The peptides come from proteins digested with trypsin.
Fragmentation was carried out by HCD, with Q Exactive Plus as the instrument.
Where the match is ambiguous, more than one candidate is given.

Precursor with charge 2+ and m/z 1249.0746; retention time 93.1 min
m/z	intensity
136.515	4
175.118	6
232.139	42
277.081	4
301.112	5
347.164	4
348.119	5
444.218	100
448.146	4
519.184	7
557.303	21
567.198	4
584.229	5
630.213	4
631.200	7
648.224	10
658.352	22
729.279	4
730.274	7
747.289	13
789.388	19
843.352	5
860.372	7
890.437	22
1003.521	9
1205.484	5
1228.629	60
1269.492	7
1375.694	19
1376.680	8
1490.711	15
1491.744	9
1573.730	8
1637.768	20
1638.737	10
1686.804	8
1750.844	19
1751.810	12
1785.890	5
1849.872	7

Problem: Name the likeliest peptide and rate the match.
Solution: GNEM[+15.9949]AEVLM[+15.9949]DFPQLTMTLPDGR, 0.99

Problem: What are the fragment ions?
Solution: 175.118: y1 +R | 232.139: y2 +G | 347.164: y3 +D | 444.218: y4 +P | 557.303: y5 +L | 658.352: y6 +T | 789.388: y7 +M | 890.437: y8 +T | 1003.521: y9 +L | 1228.629: y11 +PQ | 1375.694: y12 +F | 1490.711: y13 +D | 1637.768: y14 +M[+15.9949] | 1750.844: y15 +L | 301.112: b3 +GNE | 448.146: b4 +M[+15.9949] | 519.184: b5 +A | 648.224: b6 +E | 747.289: b7 +V | 860.372: b8 +L | 1269.492: b11 +M[+15.9949]DF | 584.229: b6-64 | 630.213: b6-18 | 631.200: b6-17 | 729.279: b7-18 | 730.274: b7-17 | 843.352: b8-17 | 277.081: internal EM[+15.9949] | 348.119: internal EM[+15.9949]A